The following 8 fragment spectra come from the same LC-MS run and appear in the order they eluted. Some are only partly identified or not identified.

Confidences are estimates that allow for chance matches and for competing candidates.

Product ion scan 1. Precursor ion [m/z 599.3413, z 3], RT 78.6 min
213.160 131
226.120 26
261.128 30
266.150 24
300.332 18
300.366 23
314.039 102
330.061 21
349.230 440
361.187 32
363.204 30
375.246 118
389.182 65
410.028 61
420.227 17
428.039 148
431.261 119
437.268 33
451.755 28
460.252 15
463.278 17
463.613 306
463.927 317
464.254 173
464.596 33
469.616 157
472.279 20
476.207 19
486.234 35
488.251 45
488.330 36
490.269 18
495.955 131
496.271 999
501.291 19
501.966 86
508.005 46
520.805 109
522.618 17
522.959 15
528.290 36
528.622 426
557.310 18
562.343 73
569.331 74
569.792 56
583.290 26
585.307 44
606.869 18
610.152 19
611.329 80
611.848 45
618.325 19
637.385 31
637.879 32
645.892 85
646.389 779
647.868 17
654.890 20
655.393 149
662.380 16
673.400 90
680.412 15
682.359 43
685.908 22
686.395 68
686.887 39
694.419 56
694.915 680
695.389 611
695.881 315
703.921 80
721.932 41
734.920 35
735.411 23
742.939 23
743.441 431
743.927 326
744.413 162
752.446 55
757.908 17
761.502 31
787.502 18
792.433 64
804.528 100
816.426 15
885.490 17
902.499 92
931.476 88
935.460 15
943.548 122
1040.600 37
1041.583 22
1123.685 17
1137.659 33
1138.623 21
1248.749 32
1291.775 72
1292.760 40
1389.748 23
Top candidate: VLPPPAGYVPIR[Label:13C(6)]T[Phospho]PAR[Label:13C(6)] - 90%
Formula: C68[13C]12H131N22O22P
Explained peaks:
349.230  y3
902.499  y7
451.755  y7 2+
501.291  y8 2+
611.329  y10 2+
1389.748  y12
695.389  y12 2+
496.271  y13 3+
792.433  y14 2+
528.622  y14 3+
213.160  b2
804.528  y7-H3PO4
885.490  y7-NH3
1123.685  y10-H3PO4
562.343  y10-H3PO4 2+
1291.775  y12-H3PO4
646.389  y12-H3PO4 2+
694.915  y13-H3PO4 2+
743.441  y14-H3PO4 2+
1248.749  b12-H2O
226.120  internal-PAG
266.150  internal-PPA
363.204  internal-PPPA
389.182  internal-PAGY
420.227  internal-PPPAG
486.234  internal-PPAGY
488.251  internal-PAGYV
583.290  internal-PPPAGY
585.307  internal-PPAGYV

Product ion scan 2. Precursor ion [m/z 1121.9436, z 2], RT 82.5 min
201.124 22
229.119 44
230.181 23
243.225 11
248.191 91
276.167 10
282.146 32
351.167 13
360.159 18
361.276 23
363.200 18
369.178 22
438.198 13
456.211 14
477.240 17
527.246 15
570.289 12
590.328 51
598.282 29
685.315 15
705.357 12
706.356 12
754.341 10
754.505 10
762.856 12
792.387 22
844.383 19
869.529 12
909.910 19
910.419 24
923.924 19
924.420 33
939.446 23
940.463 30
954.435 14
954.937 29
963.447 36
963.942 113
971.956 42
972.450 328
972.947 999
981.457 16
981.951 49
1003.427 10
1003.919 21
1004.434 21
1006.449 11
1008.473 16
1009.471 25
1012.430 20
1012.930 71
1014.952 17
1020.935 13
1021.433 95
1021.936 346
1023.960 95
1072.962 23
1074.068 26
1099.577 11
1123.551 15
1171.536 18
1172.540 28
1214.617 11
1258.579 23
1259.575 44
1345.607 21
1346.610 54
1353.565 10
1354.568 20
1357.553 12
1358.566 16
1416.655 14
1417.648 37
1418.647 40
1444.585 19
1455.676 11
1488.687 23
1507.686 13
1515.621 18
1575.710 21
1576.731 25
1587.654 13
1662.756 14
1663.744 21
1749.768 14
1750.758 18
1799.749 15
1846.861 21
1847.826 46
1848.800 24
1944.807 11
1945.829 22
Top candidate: VEMY[Phospho]S[Phospho]GSDDDDDFNK[Label:2H(4)]LPK[Label:2H(4)] - 40%; or VEMYS[Phospho]GS[Phospho]DDDDDFNK[Label:2H(4)]LPK[Label:2H(4)] - 30%; or VEMY[Phospho]SGS[Phospho]DDDDDFNK[Label:2H(4)]LPK[Label:2H(4)] - 20%
The peaks do not settle the modification site.
Explained peaks (first sequence):
248.191  y2
361.276  y3
754.505  y6
869.529  y7
1099.577  y9
1214.617  y10
1416.655  y12
229.119  b2
360.159  b3
230.181  y2-H2O
1455.676  y13-H2O
201.124  a2
1072.962  prec-H3PO4 2+

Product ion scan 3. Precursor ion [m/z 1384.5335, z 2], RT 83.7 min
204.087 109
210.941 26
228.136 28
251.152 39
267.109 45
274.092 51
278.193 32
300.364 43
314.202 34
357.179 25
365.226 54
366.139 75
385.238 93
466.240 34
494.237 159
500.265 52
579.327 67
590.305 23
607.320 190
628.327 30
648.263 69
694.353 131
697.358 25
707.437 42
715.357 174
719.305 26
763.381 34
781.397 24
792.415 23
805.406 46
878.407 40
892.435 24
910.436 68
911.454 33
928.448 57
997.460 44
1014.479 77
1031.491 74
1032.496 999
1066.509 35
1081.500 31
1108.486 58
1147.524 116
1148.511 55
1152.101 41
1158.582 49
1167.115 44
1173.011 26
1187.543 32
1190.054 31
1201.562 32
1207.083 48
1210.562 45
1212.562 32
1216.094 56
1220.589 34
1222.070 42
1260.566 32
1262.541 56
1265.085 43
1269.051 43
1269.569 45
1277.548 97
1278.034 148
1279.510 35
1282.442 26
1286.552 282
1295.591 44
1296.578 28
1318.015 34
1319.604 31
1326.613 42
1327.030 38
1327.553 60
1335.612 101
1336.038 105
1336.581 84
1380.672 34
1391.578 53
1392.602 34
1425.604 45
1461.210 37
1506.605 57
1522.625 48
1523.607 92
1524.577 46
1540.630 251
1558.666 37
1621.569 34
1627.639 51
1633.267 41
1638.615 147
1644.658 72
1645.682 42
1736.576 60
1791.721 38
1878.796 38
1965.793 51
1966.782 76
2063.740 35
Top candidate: NLEHLSSFS[Phospho]S[Phospho]DEDDPGYSQDAYK[Label:2H(4)] - 95%
Formula: C111H156[2H]4N28O51P2
Explained peaks:
314.202  y2
385.238  y3
500.265  y4
628.327  y5
715.357  y6
878.407  y7
1032.496  y9
1147.524  y10
1262.541  y11
1391.578  y12
1506.605  y13
228.136  b2
357.179  b3
494.237  b4
607.320  b5
694.353  b6
781.397  b7
928.448  b8
1621.569  b13
1736.576  b14
697.358  y6-H2O
1014.479  y9-H2O
2063.740  y18-H3PO4
590.305  b5-NH3
763.381  b7-H2O
910.436  b8-H2O
997.460  b9-H3PO4
1279.510  b11-H3PO4
1638.615  b14-H3PO4
466.240  a4
579.327  a5
251.152  internal-HL
267.109  internal-EH
648.263  internal-PGYSQD

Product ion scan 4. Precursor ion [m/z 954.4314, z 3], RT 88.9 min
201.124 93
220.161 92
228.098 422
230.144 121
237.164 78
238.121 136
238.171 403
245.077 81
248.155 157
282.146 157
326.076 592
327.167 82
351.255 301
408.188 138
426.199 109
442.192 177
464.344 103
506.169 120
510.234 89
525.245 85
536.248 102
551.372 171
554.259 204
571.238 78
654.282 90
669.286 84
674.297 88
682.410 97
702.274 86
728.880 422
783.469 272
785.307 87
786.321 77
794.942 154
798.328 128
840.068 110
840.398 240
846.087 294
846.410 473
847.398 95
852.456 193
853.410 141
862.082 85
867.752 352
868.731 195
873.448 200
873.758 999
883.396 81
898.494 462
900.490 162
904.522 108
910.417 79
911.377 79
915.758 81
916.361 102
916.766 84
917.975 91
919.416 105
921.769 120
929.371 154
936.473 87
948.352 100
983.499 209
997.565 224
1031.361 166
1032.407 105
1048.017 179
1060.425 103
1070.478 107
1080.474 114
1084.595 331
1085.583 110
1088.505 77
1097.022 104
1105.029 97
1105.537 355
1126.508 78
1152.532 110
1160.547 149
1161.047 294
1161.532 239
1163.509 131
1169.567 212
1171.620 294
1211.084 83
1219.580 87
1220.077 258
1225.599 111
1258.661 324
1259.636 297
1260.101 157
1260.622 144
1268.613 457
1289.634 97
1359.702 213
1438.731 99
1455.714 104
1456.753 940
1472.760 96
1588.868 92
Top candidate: S[Phospho]GTPTQDEMMDK[Label:2H(4)]PTSSSVDTMSLLSK[Label:2H(4)] - 55%; or SGT[Phospho]PTQDEMMDK[Label:2H(4)]PTSSSVDTMSLLSK[Label:2H(4)] - 40%
The peaks do not settle the modification site.
Explained peaks (first sequence):
238.171  y2
351.255  y3
464.344  y4
551.372  y5
682.410  y6
783.469  y7
898.494  y8
997.565  y9
1084.595  y10
1171.620  y11
1258.661  y12
1359.702  y13
1456.753  y14
728.880  y14 2+
1588.868  y15
794.942  y15 2+
852.456  y16 2+
917.975  y17 2+
983.499  y18 2+
1048.017  y19 2+
1105.537  y20 2+
1169.567  y21 2+
1220.077  y22 2+
1268.613  y23 2+
326.076  b3
220.161  y2-H2O
1438.731  y14-H2O
1097.022  y20-NH3 2+
1160.547  y21-H2O 2+
1161.047  y21-NH3 2+
1211.084  y22-H2O 2+
1260.101  y23-NH3 2+
228.098  b3-H3PO4
426.199  b5-H3PO4
506.169  b5-H2O
554.259  b6-H3PO4
669.286  b7-H3PO4
798.328  b8-H3PO4
929.371  b9-H3PO4
1060.425  b10-H3PO4
654.282  b12-H3PO4 2+
921.769  prec-H3PO4 3+
201.124  internal-SL
245.077  internal-DE
248.155  internal-DK[Label:2H(4)]
327.167  internal-PTQ
442.192  internal-PTQD
510.234  internal-MMDK[Label:2H(4)]
571.238  internal-PTQDE

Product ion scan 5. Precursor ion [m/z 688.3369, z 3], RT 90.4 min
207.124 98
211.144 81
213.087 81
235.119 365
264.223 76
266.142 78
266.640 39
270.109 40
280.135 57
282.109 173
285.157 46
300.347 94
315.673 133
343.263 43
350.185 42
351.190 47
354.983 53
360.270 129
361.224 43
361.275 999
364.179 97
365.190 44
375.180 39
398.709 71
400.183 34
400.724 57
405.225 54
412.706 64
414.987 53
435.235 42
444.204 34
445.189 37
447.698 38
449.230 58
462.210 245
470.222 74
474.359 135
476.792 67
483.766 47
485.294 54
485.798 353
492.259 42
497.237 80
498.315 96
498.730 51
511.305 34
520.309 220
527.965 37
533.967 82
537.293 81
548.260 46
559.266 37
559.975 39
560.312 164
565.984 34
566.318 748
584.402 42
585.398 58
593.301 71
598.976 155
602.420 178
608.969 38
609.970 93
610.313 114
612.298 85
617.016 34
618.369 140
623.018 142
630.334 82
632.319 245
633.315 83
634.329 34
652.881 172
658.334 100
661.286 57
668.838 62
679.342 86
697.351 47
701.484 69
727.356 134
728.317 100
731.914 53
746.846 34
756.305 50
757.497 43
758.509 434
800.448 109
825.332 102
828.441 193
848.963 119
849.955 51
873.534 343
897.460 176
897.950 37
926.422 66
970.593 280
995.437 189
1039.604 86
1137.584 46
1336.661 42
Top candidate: GIPHSAS[Phospho]PVS[Phospho]PDGVQIPLK[Label:2H(4)] - 98%
Formula: C85H137[2H]4N23O32P2
Explained peaks:
264.223  y2
361.275  y3
474.359  y4
602.420  y5
701.484  y6
758.509  y7
873.534  y8
970.593  y9
485.798  y9 2+
1137.584  y10
405.225  b4
492.259  b5
926.422  b9
343.263  y3-H2O
585.398  y5-NH3
476.792  y9-H2O 2+
1039.604  y10-H3PO4
520.309  y10-H3PO4 2+
610.313  y11-NH3 2+
618.369  y12-H3PO4 2+
897.950  y17-H3PO4 2+
632.319  b7-H3PO4
365.190  b8-H3PO4 2+
828.441  b9-H3PO4
995.437  b10-H3PO4
207.124  internal-PH-CO
211.144  internal-IP
213.087  internal-PD
235.119  internal-PH
270.109  internal-PDG
285.157  internal-GVQ
400.183  internal-DGVQ
435.235  internal-IPHS
497.237  internal-PDGVQ

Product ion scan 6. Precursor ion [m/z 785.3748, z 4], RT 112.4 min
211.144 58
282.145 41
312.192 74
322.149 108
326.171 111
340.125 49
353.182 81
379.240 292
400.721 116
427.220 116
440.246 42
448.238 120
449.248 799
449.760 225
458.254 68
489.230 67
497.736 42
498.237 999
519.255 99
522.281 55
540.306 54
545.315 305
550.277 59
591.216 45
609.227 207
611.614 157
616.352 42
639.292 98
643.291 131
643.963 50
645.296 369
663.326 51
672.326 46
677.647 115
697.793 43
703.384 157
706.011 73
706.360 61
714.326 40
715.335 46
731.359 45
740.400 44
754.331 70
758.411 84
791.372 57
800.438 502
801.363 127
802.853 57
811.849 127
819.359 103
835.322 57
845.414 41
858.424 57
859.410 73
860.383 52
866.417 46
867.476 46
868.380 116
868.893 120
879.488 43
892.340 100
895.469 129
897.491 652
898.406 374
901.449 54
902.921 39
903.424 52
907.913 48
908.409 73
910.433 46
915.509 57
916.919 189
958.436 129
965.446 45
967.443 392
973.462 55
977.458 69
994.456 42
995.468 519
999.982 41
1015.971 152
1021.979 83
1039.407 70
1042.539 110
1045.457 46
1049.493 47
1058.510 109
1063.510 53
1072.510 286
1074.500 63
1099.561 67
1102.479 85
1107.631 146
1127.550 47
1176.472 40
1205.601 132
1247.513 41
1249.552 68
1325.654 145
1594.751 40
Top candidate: TPLDLFAHFGPEPGDHSDPLPPSAPS[Phospho]PTR[Label:13C(6)] - 98%
Formula: C132[13C]6H203N36O46P
Explained peaks:
379.240  y3
643.291  y5
322.149  y5 2+
714.326  y6
801.363  y7
898.406  y8
995.468  y9
498.237  y9 2+
1205.601  y11
312.192  b3
427.220  b4
540.306  b5
758.411  b7
895.469  b8
448.238  b8 2+
1042.539  b9
1099.561  b10
550.277  b10 2+
1325.654  b12
663.326  b12 2+
1594.751  b15
866.417  b16 2+
967.443  b18 2+
645.296  b18 3+
1015.971  b19 2+
677.647  b19 3+
1072.510  b20 2+
715.335  b20 3+
545.315  y5-H3PO4
616.352  y6-H3PO4
703.384  y7-H3PO4
800.438  y8-H3PO4
400.721  y8-H3PO4 2+
897.491  y9-H3PO4
977.458  y9-H2O
449.248  y9-H3PO4 2+
489.230  y9-H2O 2+
1107.631  y11-H3PO4
858.424  y17-H3PO4 2+
999.982  y20-H3PO4 2+
740.400  b7-H2O
731.359  b14-H2O 2+
958.436  b18-H2O 2+
1063.510  b20-H2O 2+
867.476  a8
211.144  internal-PL
282.145  internal-PPS
326.171  internal-PLD
340.125  internal-DHS
353.182  internal-PPSA
609.227  internal-PGDHSD

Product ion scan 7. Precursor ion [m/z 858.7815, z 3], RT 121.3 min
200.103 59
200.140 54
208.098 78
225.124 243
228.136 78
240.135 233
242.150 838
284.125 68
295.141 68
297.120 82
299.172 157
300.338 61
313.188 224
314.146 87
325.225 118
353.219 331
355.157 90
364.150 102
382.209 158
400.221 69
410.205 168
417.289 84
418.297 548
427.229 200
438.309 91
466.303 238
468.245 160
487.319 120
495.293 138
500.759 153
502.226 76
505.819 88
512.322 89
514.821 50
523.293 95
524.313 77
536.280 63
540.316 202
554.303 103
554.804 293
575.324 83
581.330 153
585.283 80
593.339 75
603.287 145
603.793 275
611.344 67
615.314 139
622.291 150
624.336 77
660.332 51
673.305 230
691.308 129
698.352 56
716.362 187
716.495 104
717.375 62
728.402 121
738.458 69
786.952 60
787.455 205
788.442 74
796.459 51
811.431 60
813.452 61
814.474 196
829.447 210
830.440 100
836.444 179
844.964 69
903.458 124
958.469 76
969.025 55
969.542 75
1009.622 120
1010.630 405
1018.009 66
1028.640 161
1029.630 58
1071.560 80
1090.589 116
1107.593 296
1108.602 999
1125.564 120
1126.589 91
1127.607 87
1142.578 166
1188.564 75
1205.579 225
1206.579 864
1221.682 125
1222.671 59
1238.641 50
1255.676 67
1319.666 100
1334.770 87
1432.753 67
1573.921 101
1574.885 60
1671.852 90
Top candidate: LQANLTFDPAALLPGAS[Phospho]PK[Label:2H(4)]S[Phospho]PGLK[Label:2H(4)] - 99%
Formula: C110H174[2H]8N28O38P2
Explained peaks:
418.297  y4
585.283  y5
814.474  y7
1206.579  y11
603.793  y11 2+
1319.666  y12
660.332  y12 2+
1432.753  y13
1671.852  y16
836.444  y16 2+
1018.009  y19 2+
242.150  b2
313.188  b3
427.229  b4
540.316  b5
788.442  b7
903.458  b8
1071.560  b10
1142.578  b11
1255.676  b12
487.319  y5-H3PO4
716.495  y7-H3PO4
796.459  y7-H2O
1108.602  y11-H3PO4
1188.564  y11-H2O
554.804  y11-H3PO4 2+
1221.682  y12-H3PO4
611.344  y12-H3PO4 2+
1334.770  y13-H3PO4
1573.921  y16-H3PO4
787.455  y16-H3PO4 2+
844.964  y17-H3PO4 2+
958.469  y18-H2O 2+
969.025  y19-H3PO4 2+
225.124  b2-NH3
410.205  b4-NH3
523.293  b5-NH3
624.336  b6-NH3
1125.564  b11-NH3
1238.641  b12-NH3
512.322  a5
200.103  internal-QA
200.140  internal-NL-CO
228.136  internal-NL
240.135  internal-PAA
284.125  internal-DPA
299.172  internal-ANL
314.146  internal-QAN
353.219  internal-PAAL
364.150  internal-TFD
400.221  internal-ANLT
466.303  internal-PAALL
622.291  internal-PGAS[Phospho]PK[Label:2H(4)]

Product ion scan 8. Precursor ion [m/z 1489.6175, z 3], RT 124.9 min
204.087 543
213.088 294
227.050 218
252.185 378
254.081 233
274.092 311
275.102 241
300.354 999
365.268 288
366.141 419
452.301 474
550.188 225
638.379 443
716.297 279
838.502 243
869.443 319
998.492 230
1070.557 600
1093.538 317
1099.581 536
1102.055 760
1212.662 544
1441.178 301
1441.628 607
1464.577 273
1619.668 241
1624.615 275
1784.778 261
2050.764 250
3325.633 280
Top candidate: no confident match

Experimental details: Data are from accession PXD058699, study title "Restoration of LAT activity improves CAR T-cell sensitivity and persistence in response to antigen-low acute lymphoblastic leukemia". Sample organism: Homo sapiens. The sample: strain: Jurkat (CD22BBz CAR clone) co-incubated with NALM6; material: cells; time: 15 min co-incubation; extract: phosphopeptides (TiO2 and Fe-NTA enrichment); fraction: high pH fraction 11. Proteolytic enzyme: trypsin. Mass spectrometer: Q Exactive HF-X. Fragmentation method: HCD.